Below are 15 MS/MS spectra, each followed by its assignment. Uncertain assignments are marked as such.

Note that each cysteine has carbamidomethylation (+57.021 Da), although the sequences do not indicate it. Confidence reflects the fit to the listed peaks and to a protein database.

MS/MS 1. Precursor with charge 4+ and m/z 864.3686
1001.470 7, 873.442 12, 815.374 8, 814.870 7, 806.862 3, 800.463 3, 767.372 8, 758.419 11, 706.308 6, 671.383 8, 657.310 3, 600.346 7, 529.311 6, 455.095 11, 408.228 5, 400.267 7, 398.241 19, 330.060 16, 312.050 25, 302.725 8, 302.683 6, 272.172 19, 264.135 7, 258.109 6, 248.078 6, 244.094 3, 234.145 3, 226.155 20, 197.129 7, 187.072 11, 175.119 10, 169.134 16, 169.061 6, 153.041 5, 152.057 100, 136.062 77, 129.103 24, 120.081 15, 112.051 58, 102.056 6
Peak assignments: a(1) (102.056), b(2)-H2O (169.061), y(1) (175.119), b(2) (187.072), b(3) (258.109), y(2) (272.172), y(3) (400.267), y(4) (529.311), y(5) (600.346), y(6) (671.383), y(7) (758.419), y(8) (873.442)
Proposed sequence: EGAPVPKPKPTVDEDS[Phospho]EGS[Phospho]EDEQDSAAEKPR
Posterior probability: 40%
Next best: EGAPVPKPKPT[Phospho]VDEDS[Phospho]EGSEDEQDSAAEKPR (25%); EGAPVPKPKPT[Phospho]VDEDSEGS[Phospho]EDEQDSAAEKPR (20%)
Positional isomers that this scan does not fully resolve.

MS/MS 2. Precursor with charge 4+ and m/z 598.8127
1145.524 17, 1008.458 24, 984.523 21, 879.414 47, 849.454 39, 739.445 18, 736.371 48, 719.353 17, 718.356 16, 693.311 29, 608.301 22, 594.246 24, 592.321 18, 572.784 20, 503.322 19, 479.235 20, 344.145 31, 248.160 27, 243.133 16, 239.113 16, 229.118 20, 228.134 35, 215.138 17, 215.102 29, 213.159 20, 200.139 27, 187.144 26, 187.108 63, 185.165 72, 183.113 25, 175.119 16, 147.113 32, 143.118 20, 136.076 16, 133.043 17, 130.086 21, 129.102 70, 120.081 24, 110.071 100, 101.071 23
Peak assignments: Imm-Q (101.071), Imm-H (110.071), Imm-C(cam) (133.043), y(1) (175.119), a(2) (185.165), b(2) (213.159), internal DVE (344.145), y(4) (594.246), y(5) (693.311), y(7) (879.414), y(8) (1008.458), y(9) (1145.524)
Proposed sequence: VLDVELVHTLQHESVVCCVR
Posterior probability: 90%
Formula: C102H170N30O32S2; Calculated monoisotopic mass: 2391.2039 Da; Stretches of unproven order: V1-L2, D3-Q11, S14-V15, C17-V19

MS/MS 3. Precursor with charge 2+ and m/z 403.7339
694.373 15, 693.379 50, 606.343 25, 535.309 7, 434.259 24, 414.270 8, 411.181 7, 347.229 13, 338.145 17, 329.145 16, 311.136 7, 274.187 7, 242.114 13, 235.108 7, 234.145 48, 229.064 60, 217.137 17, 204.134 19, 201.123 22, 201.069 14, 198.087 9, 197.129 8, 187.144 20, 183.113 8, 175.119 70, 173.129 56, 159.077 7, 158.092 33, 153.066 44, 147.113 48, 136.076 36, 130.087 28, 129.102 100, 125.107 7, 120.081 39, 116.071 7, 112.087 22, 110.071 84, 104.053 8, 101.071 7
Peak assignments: y(1)-H2O (129.102), y(1)-NH3 (130.087), y(1) (147.113), a(2) (173.129), b(2)-H2O (183.113), b(2) (201.123), y(2) (234.145), y(3) (347.229), y(4) (434.259), y(5) (535.309), y(6) (606.343), y(7) (693.379)
Proposed sequence: LSATSLSK
Posterior probability: 99%
Formula: C34H63N9O13; Calculated monoisotopic mass: 805.4545 Da; Stretches of unproven order: none

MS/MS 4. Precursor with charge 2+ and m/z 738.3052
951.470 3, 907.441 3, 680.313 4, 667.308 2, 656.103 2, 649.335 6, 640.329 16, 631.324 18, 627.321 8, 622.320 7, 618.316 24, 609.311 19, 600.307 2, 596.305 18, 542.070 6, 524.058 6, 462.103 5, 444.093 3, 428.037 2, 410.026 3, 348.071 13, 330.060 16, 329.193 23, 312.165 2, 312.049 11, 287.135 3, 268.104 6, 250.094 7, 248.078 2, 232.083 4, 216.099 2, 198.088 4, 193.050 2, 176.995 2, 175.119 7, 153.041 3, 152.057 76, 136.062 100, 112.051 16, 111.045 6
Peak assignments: y(1) (175.119), b(3)-H2O (198.088), b(3) (216.099), b(4) (287.135), y(3)-NH3 (312.165), y(3) (329.193), y(6)-H3PO4 (596.305)
Proposed sequence: GSAAATS[Phospho]RPTS[Phospho]PGR
Posterior probability: 45%
Next best: GSAAAT[Phospho]SRPTS[Phospho]PGR (30%); GSAAATSRPT[Phospho]S[Phospho]PGR (5%)
Positional isomers that this scan does not fully resolve.

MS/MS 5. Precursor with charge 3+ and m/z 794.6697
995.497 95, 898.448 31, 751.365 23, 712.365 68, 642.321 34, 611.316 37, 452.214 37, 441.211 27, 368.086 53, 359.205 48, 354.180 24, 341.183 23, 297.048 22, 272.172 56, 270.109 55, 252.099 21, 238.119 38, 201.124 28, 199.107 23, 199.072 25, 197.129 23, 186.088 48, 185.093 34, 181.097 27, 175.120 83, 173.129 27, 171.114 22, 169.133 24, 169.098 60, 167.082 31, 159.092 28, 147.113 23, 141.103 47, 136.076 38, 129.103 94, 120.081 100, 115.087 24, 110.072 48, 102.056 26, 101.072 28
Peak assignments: Imm-E (102.056), Imm-F (120.081), internal PA-CO (141.103), Imm-W (159.092), internal PA (169.098), internal AV (171.114), y(1) (175.120), internal PT-H2O (181.097), internal AN (186.088), b(2)-H3PO4 (199.072), internal PT (199.107), b(3)-H3PO4 (270.109), b(2) (297.048), y(3)-H2O (359.205), b(3) (368.086), y(7)-NH3²⁺ (441.211), y(5) (611.316), y(6) (712.365), y(7) (898.448), y(8) (995.497)
Proposed sequence: S[Phospho]EAVT[Phospho]PTTPASANPWTSFTTR
Posterior probability: 30%
Next best: S[Phospho]EAVTPTT[Phospho]PASANPWTSFTTR (30%); S[Phospho]EAVTPTTPAS[Phospho]ANPWTSFTTR (20%); S[Phospho]EAVTPT[Phospho]TPASANPWTSFTTR (10%)
Positional isomers that this scan does not fully resolve.

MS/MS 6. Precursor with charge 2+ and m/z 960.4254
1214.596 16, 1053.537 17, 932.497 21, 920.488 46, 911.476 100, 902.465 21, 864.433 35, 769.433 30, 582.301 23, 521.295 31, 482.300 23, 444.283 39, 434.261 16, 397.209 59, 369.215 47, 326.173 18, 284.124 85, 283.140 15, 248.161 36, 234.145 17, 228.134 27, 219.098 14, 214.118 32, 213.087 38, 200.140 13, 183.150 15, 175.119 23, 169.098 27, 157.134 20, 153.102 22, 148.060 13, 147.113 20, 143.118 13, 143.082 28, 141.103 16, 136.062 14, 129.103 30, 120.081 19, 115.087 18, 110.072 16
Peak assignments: y(1)-H2O (129.103), y(1) (147.113), a(2) (183.150), y(2) (248.161), b(3) (326.173), a(4) (369.215), b(4) (397.209), y(4) (434.261), y(5) (521.295), y(9) (932.497)
Proposed sequence: IPDAIS[Phospho]GSS[Phospho]PTNVSSVTK
Posterior probability: 65%
Next best: IPDAIS[Phospho]GS[Phospho]SPTNVSSVTK (15%); IPDAISGS[Phospho]S[Phospho]PTNVSSVTK (10%)
Positional isomers that this scan does not fully resolve.

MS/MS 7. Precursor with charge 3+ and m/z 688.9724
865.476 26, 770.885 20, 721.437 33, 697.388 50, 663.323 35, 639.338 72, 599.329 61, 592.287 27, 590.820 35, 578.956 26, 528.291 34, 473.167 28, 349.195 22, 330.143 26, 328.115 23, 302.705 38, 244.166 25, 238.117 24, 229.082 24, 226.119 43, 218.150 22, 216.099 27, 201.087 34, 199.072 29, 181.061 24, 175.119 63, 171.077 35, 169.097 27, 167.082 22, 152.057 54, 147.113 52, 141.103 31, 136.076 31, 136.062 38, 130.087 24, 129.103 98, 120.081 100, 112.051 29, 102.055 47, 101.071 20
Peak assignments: Imm-Q (101.071), a(1) (102.055), Imm-F (120.081), y(1)-H2O (129.103), y(1)-NH3 (130.087), Imm-Y (136.076), y(1) (147.113), b(2)-H2O (199.072), internal SAG (216.099), b(3)-H2O (328.115), internal SAGN (330.143)
Proposed sequence: ESELQRPYSQS[Phospho]GFSAGNK
Posterior probability: 15%
Next best: ESELQRPYSQSGFS[Phospho]AGNK (15%); ESELQRPY[Phospho]SQSGFSAGNK (10%); ESELQRPYS[Phospho]QSGFSAGNK (10%)
Positional isomers that this scan does not fully resolve.

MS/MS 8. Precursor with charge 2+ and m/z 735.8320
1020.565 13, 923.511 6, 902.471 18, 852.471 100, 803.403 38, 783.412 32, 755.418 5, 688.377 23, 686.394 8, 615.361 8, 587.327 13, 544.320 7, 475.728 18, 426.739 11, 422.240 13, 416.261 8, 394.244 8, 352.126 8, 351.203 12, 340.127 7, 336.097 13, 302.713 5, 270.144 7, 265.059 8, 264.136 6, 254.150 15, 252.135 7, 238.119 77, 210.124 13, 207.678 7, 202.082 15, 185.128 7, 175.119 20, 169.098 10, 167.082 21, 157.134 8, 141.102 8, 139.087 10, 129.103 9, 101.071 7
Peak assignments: y(1) (175.119), b(2) (202.082), y(6) (587.327), y(7) (688.377), y(8) (803.403), y(9) (902.471)
Proposed sequence: SNSS[Phospho]LVDTGGAINR
Posterior probability: 50%
Next best: SNS[Phospho]SLVDTGGAINR (35%)
Positional isomers that this scan does not fully resolve.

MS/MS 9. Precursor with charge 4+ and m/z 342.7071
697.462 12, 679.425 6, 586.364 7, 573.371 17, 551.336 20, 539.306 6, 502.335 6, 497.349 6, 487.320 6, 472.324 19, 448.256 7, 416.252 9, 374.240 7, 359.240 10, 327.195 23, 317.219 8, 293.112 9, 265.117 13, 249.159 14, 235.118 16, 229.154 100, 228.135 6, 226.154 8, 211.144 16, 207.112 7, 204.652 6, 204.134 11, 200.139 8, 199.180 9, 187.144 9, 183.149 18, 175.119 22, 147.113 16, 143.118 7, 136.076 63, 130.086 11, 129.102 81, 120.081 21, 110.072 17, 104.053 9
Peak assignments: Imm-H (110.072), y(1)-H2O (129.102), y(1)-NH3 (130.086), Imm-Y (136.076), y(1) (147.113), a(2) (199.180), y(2) (204.134), y(3) (317.219), y(5) (551.336), y(6) (679.425)
Proposed sequence: LLYEAVKPHLGK
Posterior probability: 90%
Formula: C65H106N16O16; Calculated monoisotopic mass: 1366.7973 Da; Stretches of unproven order: L1-V6, P8-H9

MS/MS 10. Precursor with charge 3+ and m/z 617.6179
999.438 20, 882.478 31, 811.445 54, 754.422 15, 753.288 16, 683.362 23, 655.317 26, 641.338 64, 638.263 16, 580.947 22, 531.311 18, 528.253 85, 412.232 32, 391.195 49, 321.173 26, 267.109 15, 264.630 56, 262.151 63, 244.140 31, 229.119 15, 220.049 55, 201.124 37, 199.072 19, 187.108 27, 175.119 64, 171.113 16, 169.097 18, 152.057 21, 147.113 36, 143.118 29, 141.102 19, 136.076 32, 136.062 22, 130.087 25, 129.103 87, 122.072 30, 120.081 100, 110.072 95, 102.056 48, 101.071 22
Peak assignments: Imm-Q (101.071), Imm-E (102.056), Imm-H (110.072), internal GL-CO (143.118), internal GL (171.113), y(1) (175.119), b(2) (244.140), y(2) (262.151), y(4)²⁺ (264.630), internal HE (267.109), y(5)²⁺ (321.173), y(3) (391.195), b(4)-H3PO4 (412.232), y(4) (528.253), b(5) (638.263), y(5) (641.338), b(6)-H3PO4 (655.317), b(6) (753.288), y(6) (754.422), y(7) (811.445), y(8) (882.478), b(10)-H3PO4 (999.438)
Proposed sequence: RSS[Phospho]VQDSEAGLLHESR
Posterior probability: 80%
Next best: RS[Phospho]SVQDSEAGLLHESR (20%)
Positional isomers that this scan does not fully resolve.

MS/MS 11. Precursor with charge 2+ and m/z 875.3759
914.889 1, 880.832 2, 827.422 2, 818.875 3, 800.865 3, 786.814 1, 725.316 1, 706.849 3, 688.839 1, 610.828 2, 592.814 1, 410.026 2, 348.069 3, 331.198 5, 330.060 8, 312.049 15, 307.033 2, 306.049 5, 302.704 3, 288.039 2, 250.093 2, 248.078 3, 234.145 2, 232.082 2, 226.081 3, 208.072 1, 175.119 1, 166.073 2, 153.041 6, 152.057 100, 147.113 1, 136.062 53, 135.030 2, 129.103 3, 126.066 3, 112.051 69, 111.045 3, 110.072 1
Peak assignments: Imm-H (110.072), y(1)-H2O (129.103), y(1) (147.113), y(2) (234.145), y(3) (331.198), b(7) (725.316)
Proposed sequence: SGNETVHQGS[Phospho]INDPSK
Posterior probability: 65%
Next best: S[Phospho]GNETVHQGSINDPSK (15%); SGNET[Phospho]VHQGSINDPSK (5%)
Positional isomers that this scan does not fully resolve.

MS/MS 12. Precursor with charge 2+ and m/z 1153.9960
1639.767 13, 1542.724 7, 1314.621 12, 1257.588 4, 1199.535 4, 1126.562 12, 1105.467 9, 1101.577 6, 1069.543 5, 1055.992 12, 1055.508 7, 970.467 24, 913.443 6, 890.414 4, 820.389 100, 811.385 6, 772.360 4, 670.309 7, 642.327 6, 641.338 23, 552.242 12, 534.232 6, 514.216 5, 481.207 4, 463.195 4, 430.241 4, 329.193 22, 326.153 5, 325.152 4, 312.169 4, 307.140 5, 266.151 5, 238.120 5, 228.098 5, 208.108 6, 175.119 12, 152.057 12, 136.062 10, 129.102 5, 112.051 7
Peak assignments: y(1) (175.119), b(3)-H2O (228.098), internal PAP (266.151), y(3)-NH3 (312.169), internal PPM (326.153), y(3) (329.193), y(4) (430.241), internal PPMGM (514.216), y(6) (641.338), y(18)-H2O²⁺ (811.385), y(18)²⁺ (820.389), y(10) (913.443), y(11) (970.467), y(12) (1069.543), y(13) (1126.562), y(14) (1257.588), y(15) (1314.621), y(17) (1542.724), y(18) (1639.767)
Proposed sequence: SSASS[Phospho]PAPPMGMGVGGGSAPNTPGR
Posterior probability: 55%
Next best: SSAS[Phospho]SPAPPMGMGVGGGSAPNTPGR (20%); S[Phospho]SASSPAPPMGMGVGGGSAPNTPGR (15%); SS[Phospho]ASSPAPPMGMGVGGGSAPNTPGR (10%)
Positional isomers that this scan does not fully resolve.

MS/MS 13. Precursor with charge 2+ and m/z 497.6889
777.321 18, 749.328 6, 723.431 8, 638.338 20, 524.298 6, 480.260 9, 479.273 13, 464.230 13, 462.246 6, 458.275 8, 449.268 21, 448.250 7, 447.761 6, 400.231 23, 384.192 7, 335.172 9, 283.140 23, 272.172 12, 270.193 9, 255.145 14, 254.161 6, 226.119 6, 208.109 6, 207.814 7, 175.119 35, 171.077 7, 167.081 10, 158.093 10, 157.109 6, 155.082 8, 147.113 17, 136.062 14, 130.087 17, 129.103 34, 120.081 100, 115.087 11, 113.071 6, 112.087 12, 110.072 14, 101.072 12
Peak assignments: Imm-R-NH3 (112.087), Imm-F (120.081), y(1)-H2O (157.109), y(1)-NH3 (158.093), y(1) (175.119), y(4) (464.230), y(7)-H3PO4 (749.328)
Proposed sequence: FS[Phospho]TDMSAR
Posterior probability: 70%
Next best: FST[Phospho]DMSAR (20%)
Positional isomers that this scan does not fully resolve.

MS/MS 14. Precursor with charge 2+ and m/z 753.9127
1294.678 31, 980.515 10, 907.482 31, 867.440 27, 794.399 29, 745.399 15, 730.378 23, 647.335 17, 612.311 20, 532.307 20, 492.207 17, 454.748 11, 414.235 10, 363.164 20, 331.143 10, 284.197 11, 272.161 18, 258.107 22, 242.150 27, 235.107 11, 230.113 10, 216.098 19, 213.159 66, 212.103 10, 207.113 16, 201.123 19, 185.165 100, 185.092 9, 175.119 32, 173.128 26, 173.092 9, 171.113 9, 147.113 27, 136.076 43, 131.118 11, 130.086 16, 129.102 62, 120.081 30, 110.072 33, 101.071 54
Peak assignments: Imm-Q (101.071), Imm-F (120.081), y(1)-H2O (129.102), y(1)-NH3 (130.086), y(1) (147.113), internal VA (171.113), a(2) (185.165), internal TQ-H2O (212.103), b(2) (213.159), internal TQ (230.113), internal QL (242.150), internal EQ (258.107), b(3) (284.197), y(4) (532.307), y(10)²⁺ (612.311), y(5) (647.335), parent-NH3²⁺ (745.399), y(6) (794.399), y(7) (907.482), y(11) (1294.678)
Proposed sequence: IVASTQLFDEQKK
Posterior probability: 99%
Formula: C67H111N17O22; Calculated monoisotopic mass: 1505.8090 Da; Stretches of unproven order: I1-V2, S4-Q6, E10-K12

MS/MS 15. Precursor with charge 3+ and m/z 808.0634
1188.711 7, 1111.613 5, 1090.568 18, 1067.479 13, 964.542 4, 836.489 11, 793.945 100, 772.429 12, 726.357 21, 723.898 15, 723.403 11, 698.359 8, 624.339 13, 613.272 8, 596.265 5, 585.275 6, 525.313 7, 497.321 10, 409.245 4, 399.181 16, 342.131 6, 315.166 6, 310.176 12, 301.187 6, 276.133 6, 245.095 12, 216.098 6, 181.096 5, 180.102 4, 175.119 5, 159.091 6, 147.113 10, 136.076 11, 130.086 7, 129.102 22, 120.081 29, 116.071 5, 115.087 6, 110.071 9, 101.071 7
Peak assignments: Imm-Q (101.071), Imm-H (110.071), Imm-F (120.081), y(1)-H2O (129.102), y(1)-NH3 (130.086), Imm-Y (136.076), y(1) (147.113), y(2) (310.176), internal VSQ (315.166), internal PED (342.131), y(3) (409.245), a(5) (585.275), b(5) (613.272), y(5) (624.339), a(6) (698.359), y(6) (723.403), b(6) (726.357), y(7) (836.489), y(8) (964.542), b(9) (1067.479), y(9) (1111.613)
Proposed sequence: FAQEHLPEDPM[Oxidation]FQLVSQVYK
Posterior probability: 99%
Formula: C111H164N26O33S; Calculated monoisotopic mass: 2421.1675 Da; Stretches of unproven order: F1-H5, P7-D9, P10-M11, S16-Q17

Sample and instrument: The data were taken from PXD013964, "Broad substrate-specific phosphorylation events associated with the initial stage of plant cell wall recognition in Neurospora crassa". Sample source (organism): Neurospora crassa. Enzymatic digestion was performed using trypsin. MS used: Q Exactive.